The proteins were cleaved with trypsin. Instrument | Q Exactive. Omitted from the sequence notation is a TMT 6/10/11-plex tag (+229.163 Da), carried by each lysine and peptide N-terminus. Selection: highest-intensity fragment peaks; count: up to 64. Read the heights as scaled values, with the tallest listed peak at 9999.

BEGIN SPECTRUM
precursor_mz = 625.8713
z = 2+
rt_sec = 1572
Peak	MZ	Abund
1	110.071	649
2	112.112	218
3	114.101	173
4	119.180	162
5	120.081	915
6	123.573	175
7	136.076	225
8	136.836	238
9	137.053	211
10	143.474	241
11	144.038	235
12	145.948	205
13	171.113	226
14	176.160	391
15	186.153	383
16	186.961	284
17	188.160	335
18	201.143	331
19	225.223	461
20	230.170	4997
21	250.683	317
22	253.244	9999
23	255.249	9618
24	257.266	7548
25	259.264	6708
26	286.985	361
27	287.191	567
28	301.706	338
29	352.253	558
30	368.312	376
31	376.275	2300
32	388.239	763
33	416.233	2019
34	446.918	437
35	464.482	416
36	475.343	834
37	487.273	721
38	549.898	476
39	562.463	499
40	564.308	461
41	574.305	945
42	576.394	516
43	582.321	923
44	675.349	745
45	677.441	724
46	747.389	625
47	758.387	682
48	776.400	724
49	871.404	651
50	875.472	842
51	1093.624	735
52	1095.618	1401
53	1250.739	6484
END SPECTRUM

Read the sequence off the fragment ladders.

The precursor is at m/z 625.8713, its charge is 2+, and its neutral mass is 1249.728 Da.

y ions in order from the C-terminus, measured from water plus a proton (19.018):
y1 376.275: +357.257 = K(+229.16)
y2 475.343: +99.068 = V
y3 576.394: +101.051 = T
y4 677.441: +101.047 = T
What is left from the last y ion to MH+: 573.29 = residues left unassigned

b-ion series, N-terminus onward, starting at 1.007 (a proton):
b1 287.191: +286.184 = G with the terminal +229.16
b2 416.233: +129.042 = E
b3 487.273: +71.040 = A
b4 574.305: +87.032 = S
b5 675.349: +101.044 = T
b6 776.400: +101.051 = T
b7 875.472: +99.072 = V
From: last b ion; to: whole peptide (MH+ - H2O); difference: 357.25 = K(+229.16)

The peptide in the match is GEASTTVK, at 1249.728 Da by calculation.

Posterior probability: 0.99
Fragment annotation:
ion	m/z
tag ion	230.170
b1	287.191
y1	376.275
a2	388.239
b2	416.233
y2	475.343
b3	487.273
b4	574.305
y3	576.394
b5	675.349
y4	677.441
b6-H2O	758.387
b6	776.400
b7	875.472
parent	1250.739